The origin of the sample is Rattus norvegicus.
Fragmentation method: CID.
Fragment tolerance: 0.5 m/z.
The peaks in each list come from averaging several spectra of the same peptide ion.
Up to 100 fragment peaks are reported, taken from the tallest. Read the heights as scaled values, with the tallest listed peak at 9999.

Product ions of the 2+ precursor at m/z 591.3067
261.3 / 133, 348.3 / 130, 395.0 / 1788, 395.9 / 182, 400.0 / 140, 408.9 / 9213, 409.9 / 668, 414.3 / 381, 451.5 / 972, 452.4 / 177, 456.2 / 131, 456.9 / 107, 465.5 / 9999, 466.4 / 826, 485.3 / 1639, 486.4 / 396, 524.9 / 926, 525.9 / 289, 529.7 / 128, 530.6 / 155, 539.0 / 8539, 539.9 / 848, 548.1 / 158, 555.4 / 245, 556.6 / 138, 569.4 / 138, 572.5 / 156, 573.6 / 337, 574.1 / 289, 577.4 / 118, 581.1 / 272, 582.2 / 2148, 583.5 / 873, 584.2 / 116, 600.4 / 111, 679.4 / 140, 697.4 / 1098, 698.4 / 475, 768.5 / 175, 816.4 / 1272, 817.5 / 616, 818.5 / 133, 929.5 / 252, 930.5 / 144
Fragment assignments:
m/z 408.9: b7++
m/z 414.3: b3
m/z 465.5: b8++
m/z 485.3: b4
m/z 486.4: b4 isotope
m/z 539.0: b9++
m/z 697.4: y6
m/z 698.4: y6 isotope
m/z 816.4: b7
m/z 817.5: b7 isotope
m/z 929.5: b8
m/z 930.5: b8 isotope
Best hit: RQEAPPHIFS (99%)
PTMs: none
Theoretical neutral mass: 1180.5989 Da
Bond coverage: 5 of 9